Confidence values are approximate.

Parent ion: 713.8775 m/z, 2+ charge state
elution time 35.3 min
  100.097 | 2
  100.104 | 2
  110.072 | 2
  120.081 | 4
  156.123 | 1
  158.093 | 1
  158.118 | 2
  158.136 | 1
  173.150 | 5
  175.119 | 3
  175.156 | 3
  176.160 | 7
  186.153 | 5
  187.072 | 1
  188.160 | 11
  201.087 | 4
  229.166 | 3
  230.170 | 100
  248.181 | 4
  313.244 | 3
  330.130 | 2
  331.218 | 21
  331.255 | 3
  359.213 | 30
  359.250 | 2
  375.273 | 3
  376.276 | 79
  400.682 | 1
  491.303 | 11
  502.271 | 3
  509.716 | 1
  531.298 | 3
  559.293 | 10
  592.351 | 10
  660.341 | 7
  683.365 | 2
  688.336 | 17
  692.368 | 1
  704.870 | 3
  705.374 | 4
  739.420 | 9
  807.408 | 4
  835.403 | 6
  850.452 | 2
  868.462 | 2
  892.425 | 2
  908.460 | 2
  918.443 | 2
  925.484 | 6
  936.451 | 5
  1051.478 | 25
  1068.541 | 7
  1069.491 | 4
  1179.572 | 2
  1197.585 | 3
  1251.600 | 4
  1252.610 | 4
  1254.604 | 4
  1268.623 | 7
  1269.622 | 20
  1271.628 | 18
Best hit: [+229.1629]-EE[+14.0157]GEFTDK[+229.1629] (probable)
PTMs: a TMT 6/10/11-plex tag on the N-terminus, methylation on E2 and a TMT 6/10/11-plex tag on K8
Monoisotopic mass: 1425.7393 Da
Share of listed intensity explained: 74%
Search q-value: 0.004
Measured neutral mass: 1425.740 Da
Assigned peaks:
  100.097 | 2 <n/a>
  100.104 | 2 <n/a>
  110.072 | 2 <n/a>
  120.081 | 4 <immonium F>
  156.123 | 1 <n/a>
  158.093 | 1 <n/a>
  158.118 | 2 <n/a>
  158.136 | 1 <n/a>
  173.150 | 5 <n/a>
  175.119 | 3 <n/a>
  175.156 | 3 <n/a>
  176.160 | 7 <n/a>
  186.153 | 5 <n/a>
  187.072 | 1 <internal GE>
  188.160 | 11 <n/a>
  201.087 | 4 <internal E[+14.0157]G>
  229.166 | 3 <n/a>
  230.170 | 100 <tag ion>
  248.181 | 4 <n/a>
  313.244 | 3 <n/a>
  330.130 | 2 <internal E[+14.0157]GE>
  331.218 | 21 <a1>
  331.255 | 3 <n/a>
  359.213 | 30 <b1>
  359.250 | 2 <y1-NH3>
  375.273 | 3 <n/a>
  376.276 | 79 <y1>
  400.682 | 1 <n/a>
  491.303 | 11 <y2>
  502.271 | 3 <b2>
  509.716 | 1 <n/a>
  531.298 | 3 <a3>
  559.293 | 10 <b3>
  592.351 | 10 <y3>
  660.341 | 7 <a4>
  683.365 | 2 <n/a>
  688.336 | 17 <b4>
  692.368 | 1 <n/a>
  704.870 | 3 <p-H2O^2>
  705.374 | 4 <p-H2O^2 M+1>
  739.420 | 9 <y4>
  807.408 | 4 <a5>
  835.403 | 6 <b5>
  850.452 | 2 <y5-H2O>
  868.462 | 2 <y5>
  892.425 | 2 <n/a>
  908.460 | 2 <y6-NH3>
  918.443 | 2 <b6-H2O>
  925.484 | 6 <y6>
  936.451 | 5 <b6>
  1051.478 | 25 <b7>
  1068.541 | 7 <y7>
  1069.491 | 4 <n/a>
  1179.572 | 2 <n/a>
  1197.585 | 3 <n/a>
  1251.600 | 4 <n/a>
  1252.610 | 4 <n/a>
  1254.604 | 4 <n/a>
  1268.623 | 7 <n/a>
  1269.622 | 20 <n/a>
  1271.628 | 18 <n/a>

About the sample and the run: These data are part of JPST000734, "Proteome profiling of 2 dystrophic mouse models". Taxon: Mus musculus. Sample conditions: strain: C57BL/6 background; material: tibialis anterior muscle; health: mixed: healthy and Duchenne muscular dystrophy models; time: 16 weeks of age; multiplexed genotypes: wild type, mdx, mdx52 (3 mice each); fraction: IEF fraction 24. The protein sample was treated with trypsin for digestion. Instrument: Q Exactive (fragmentation by HCD).